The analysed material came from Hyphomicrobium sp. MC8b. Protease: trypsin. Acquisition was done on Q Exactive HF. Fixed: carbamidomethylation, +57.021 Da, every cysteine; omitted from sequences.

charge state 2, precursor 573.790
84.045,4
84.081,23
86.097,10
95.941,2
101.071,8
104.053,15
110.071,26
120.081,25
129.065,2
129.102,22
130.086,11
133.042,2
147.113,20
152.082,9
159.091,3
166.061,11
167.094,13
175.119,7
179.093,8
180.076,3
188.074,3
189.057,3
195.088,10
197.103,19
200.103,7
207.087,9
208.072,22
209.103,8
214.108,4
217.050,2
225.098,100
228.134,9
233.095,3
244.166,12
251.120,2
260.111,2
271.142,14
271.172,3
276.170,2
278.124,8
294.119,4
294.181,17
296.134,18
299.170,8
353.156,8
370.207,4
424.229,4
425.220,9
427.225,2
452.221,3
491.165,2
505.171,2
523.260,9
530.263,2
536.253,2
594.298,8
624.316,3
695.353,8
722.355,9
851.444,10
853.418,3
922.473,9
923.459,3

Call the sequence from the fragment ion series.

With a charge of 2+, the precursor at m/z 573.790 amounts to 1145.565 Da as a neutral molecule.

The y series goes from the C-terminus, and its starting value is water plus a proton (19.018):
y1 147.113: +128.095 = K
y2 294.181: +147.068 = F
y3 425.220: +131.039 = M
y5 624.316: +199.096 = a mass that would fit A + Q
y6 695.353: +71.037 = A
y 851.444: +156.091 = a mass that would fit R, or G + V
y 922.473: +71.029 = A
Last y -> MH+ (whole peptide): 224.10 = a mass that would fit H + S

b series, reading in from the N-terminus, initial value a proton (1.007):
b2 225.098: +224.091 = a mass that would fit H + S
b3 296.134: +71.036 = A
b4 353.156: +57.022 = G
b5 452.221: +99.065 = V
b6 523.260: +71.039 = A
b7 594.298: +71.038 = A
b8 722.355: +128.057 = Q
Step from the final b ion to the whole peptide (MH+ - H2O): 406.21 = residues left unassigned

So far the sequence reads [224.091 Da]AGVAAQMFK, with masses in place of the unread parts.

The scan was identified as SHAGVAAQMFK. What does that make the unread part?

Gap 224.091 -> SH (224.091)
Its calculated mass is 1145.565 Da, and the precursor gives 1145.565.

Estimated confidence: firm, 99%
Explained peaks: 84.045: imm. Q-17, 84.081: imm. K-17, 101.071: imm. Q, 104.053: imm. M, 110.071: imm. H, 120.081: imm. F, 129.065: internal-AG, 129.102: y1-18, 130.086: y1-17, 147.113: y1, 197.103: a2, 200.103: internal-AQ, 207.087: b2-18, 209.103: internal-HA, 225.098: b2, 228.134: internal-AGV, 271.142: internal-AAQ, 276.170: y2-18, 278.124: b3-18, 294.181: y2, 296.134: b3, 299.170: internal-AGVA, 353.156: b4, 370.207: internal-VAAQ, 424.229: a5, 425.220: y3, 452.221: b5, 523.260: b6, 536.253: y4-17, 594.298: b7, 624.316: y5, 695.353: y6, 722.355: b8, 851.444: y8, 922.473: y9